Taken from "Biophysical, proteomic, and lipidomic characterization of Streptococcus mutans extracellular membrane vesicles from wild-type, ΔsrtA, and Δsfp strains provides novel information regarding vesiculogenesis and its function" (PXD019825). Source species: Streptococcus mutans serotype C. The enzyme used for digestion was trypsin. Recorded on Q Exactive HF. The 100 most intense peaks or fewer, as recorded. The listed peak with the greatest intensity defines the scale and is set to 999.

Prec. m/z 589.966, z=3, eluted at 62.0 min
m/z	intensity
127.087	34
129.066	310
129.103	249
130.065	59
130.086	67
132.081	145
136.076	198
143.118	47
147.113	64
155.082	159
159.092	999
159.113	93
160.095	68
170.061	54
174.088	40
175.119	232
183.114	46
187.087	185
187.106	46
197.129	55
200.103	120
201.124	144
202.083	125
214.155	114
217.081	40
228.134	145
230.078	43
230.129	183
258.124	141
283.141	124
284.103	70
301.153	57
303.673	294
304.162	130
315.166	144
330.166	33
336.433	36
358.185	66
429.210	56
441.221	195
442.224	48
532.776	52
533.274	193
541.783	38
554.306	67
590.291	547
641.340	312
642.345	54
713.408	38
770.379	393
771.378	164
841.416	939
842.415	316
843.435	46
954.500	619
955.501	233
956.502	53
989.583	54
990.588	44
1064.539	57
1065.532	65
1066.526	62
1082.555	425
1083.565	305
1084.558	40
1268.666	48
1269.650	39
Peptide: GAAWNSVQIAESLHER (high)
Modifications: none; Molecular formula: C76H118N24O25; Intensity explained: 74%; Backbone bonds with an ion: 12 of 15; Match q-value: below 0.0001; Observed mass: 1766.876 Da; Stretches of unproven order: G1-A2, W4-N5, S6-V7
Fragment assignments:
129.066,b2
159.092,immonium W
159.113,int. SV-28
160.095,immonium W+i
174.088,int. NS-28
175.119,y1
183.114,int. SL-18
187.106,int. SV
200.103,b3
201.124,int. SL
202.083,int. NS
217.081,int. ES
228.134,int. VQ
230.129,int. AW-28
258.124,int. AW
283.141,int. NSV-18
301.153,int. NSV
304.162,y2
315.166,int. SVQ
330.166,int. ESL
429.210,int. NSVQ
441.221,y3
442.224,y3+i
532.776,y9-18^2
533.274,y9-17^2
541.783,y9^2
554.306,y4
641.340,y5
642.345,y5+i
770.379,y6
771.378,y6+i
841.416,y7
842.415,y7+i
954.500,y8
955.501,y8+i
956.502,y8+2i
1064.539,y9-18
1065.532,y9-17
1082.555,y9
1083.565,y9+i
1268.666,y11